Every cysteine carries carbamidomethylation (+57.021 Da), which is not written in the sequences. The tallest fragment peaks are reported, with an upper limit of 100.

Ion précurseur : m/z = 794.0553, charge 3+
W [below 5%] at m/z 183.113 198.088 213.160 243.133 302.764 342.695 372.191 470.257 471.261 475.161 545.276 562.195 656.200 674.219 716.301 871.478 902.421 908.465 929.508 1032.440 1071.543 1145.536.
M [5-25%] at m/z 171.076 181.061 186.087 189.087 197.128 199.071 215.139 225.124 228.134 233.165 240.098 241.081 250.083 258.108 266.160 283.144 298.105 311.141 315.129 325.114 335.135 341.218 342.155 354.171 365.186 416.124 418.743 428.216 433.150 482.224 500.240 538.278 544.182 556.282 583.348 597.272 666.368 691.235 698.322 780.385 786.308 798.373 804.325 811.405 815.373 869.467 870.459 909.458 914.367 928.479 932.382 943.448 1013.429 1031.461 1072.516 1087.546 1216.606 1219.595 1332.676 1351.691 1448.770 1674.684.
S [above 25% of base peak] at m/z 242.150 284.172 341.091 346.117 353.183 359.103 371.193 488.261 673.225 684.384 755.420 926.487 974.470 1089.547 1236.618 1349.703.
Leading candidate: ESCGQELQVLFYGNAPVGFHK
ID confidence: very strong, 99%
Monoisotopic mass: 2379.1318 Da | Cleavages seen: 13 of 20 | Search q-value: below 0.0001 | Protein match: Large ribosomal subunit protein mL46 (mRpL46, Q9W086) | Residues: 177-197 | Order not fixed by the main ion series: E1-Q5, P16-V17, G18-F19, H20-K21
Assigned peaks: y10 (1089.547), y6 (684.384), y9 (926.487), y11 (1236.618), y12 (1349.703), b6-H2O (673.225), b3-H2O (359.103), y4 (488.261), internal LQ (242.150), y2 (284.172), y7 (755.420), internal CGQ (346.117), internal QE (258.108), y8 (869.467), y13 (1448.770), b9-H2O (1013.429), internal PV (197.128), b5-H2O (544.182), b8 (932.382), b7-H2O (786.308), internal FY-CO (283.144), y2-H2O (266.160), internal LQV (341.218), internal PVGFH (538.278), y11-NH3 (1219.595), y10-NH3 (1072.516), b4-H2O (416.124), internal SCGQ (433.150), a2 (189.087), internal GQ (186.087), internal GQE (315.129), y9-NH3 (909.458), internal QV (228.134), y12-NH3 (1332.676), b7 (804.325), b2-H2O (199.071), b8-H2O (914.367), internal YGN (335.135), b6 (691.235), internal GQEL (428.216), internal GFH (342.155), internal FY (311.141), internal QE-H2O (240.098), y10^2 (545.276), b5 (562.195), y6^2 (342.695), internal VL (213.160), internal CGQE (475.161)
Further peaks fit a co-eluting peptide: ELQEIYLTMTSMK, charge 2, m/z 793.90; its peaks: b2 (243.133), y3 (365.186), b3 (371.193), b4 (500.240), y5 (597.272), y6 (698.322), y7 (811.405), y8 (974.470)

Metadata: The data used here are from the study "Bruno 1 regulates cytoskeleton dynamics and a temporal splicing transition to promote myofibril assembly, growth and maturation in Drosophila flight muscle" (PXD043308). Derived from Drosophila melanogaster. The sample: material: flight muscle. Digestion was done with trypsin. Instrument: Q Exactive HF; fragmentation: HCD.